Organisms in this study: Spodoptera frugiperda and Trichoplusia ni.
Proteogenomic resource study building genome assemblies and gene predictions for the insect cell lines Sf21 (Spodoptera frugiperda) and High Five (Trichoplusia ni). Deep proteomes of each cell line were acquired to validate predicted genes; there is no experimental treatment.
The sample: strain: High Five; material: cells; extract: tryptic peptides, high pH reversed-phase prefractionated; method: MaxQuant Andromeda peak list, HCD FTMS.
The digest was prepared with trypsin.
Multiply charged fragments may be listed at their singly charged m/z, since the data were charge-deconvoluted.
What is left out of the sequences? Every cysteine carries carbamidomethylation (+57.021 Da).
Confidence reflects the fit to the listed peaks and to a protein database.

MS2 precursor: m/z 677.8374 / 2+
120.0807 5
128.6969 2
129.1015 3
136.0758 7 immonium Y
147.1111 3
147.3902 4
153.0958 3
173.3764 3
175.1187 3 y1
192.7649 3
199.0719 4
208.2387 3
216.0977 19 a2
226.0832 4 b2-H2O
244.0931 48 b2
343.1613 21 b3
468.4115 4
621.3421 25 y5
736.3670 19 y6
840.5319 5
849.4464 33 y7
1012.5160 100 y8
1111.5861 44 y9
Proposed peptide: NEVYLDTLTMR (prob. 0.99)
Modified residues: none
Elemental formula: C58H95N15O20S
Mass error: +0.3 ppm
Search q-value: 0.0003
Protein: T-cell immunomodulatory protein (LOC113504624, A0A7E5WQ04)
Position in protein: 305-315
Species: Trichoplusia ni
Precursor neutral mass: 1353.660 Da